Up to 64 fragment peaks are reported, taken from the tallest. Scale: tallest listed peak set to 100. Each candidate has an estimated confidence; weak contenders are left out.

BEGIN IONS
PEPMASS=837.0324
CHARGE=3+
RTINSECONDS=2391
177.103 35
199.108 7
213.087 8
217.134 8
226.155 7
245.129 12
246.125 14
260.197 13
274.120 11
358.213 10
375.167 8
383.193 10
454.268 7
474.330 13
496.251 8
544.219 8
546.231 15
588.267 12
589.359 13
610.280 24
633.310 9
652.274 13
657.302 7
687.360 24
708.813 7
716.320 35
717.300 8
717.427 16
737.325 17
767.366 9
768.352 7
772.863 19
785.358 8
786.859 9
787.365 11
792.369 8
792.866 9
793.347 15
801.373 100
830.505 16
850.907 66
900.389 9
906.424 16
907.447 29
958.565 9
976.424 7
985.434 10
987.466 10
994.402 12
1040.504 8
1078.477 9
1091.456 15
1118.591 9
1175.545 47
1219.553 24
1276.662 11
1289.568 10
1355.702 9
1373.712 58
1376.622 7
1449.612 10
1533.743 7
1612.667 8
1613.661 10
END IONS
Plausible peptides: {"(cam)-FSTM(ox)PFLYC(cam)NPGDIC(cam)HYASR": "moderate, 65%", "(cam)-FSTMP(ox)FLYC(cam)NPGDIC(cam)HYASR": "very low, 5%"}
The doubt is over which residue is modified.
Neutral mass: 2508.075 Da
Interpreted peaks for the first candidate:
177.103,a1
245.129,y2-NH3
274.120,b2-H2O
358.213,int. PFL
375.167,b3-H2O
383.193,int. PGDI
496.251,y4
588.267,y10^2
633.310,y5
793.347,y6
906.424,y7
976.424,y16-H2O^2
985.434,y16^2
1078.477,y9
1289.568,y11
1449.612,y12
1612.667,y13
1613.661,y13 isotope

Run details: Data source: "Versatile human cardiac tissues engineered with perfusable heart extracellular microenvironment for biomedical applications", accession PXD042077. The sample was prepared from Sus scrofa domesticus. Conditions of this sample: material: decellularized heart extracellular matrix hydrogel. Cleaved with trypsin. Peptides were fragmented with HCD and the spectra were recorded on Q Exactive HF.